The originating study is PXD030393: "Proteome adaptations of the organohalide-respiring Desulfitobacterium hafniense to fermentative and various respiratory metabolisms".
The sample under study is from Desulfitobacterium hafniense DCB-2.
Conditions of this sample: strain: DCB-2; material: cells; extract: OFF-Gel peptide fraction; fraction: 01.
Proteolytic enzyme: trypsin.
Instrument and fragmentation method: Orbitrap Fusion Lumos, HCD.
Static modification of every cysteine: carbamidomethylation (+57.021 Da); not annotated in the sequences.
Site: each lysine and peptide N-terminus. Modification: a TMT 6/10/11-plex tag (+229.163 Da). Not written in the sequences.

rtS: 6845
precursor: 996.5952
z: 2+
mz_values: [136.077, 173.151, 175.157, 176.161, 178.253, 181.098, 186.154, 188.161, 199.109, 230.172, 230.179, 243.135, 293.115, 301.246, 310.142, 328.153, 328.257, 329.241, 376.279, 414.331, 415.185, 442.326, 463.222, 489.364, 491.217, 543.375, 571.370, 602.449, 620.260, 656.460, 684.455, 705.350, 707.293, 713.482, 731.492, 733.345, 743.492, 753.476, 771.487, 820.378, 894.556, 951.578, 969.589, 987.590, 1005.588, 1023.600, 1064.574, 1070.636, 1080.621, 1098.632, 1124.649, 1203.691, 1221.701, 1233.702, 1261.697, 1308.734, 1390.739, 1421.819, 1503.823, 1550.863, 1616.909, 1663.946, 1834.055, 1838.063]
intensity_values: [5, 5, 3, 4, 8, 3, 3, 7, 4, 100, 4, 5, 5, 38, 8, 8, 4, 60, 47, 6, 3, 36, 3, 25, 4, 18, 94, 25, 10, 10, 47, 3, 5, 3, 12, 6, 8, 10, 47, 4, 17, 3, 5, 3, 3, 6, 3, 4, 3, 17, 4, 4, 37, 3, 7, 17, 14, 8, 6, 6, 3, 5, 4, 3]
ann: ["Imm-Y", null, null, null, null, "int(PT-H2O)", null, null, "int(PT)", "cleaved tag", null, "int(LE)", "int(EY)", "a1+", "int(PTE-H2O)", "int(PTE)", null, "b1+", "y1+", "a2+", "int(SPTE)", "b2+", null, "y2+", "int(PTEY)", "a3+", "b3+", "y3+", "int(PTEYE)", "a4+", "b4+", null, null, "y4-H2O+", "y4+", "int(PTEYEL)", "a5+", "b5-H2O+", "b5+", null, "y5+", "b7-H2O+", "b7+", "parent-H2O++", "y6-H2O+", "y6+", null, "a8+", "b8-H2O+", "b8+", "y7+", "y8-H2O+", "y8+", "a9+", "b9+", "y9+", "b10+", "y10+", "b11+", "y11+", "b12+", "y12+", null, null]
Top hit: VLELSPTEYELLK (confidence 99%)
Modifications: only the fixed ones; Elemental formula: C87[13C]8H156N16[15N]2O27; Calculated mass: 1991.1596 Da; Matched intensity: 93%; Protein match: Stage 0 sporulation protein A homolog (Dhaf_1005, B8FYH8); Protein positions: 152-164; Neutral mass: 1991.176 Da; Order not shown by the fragments: none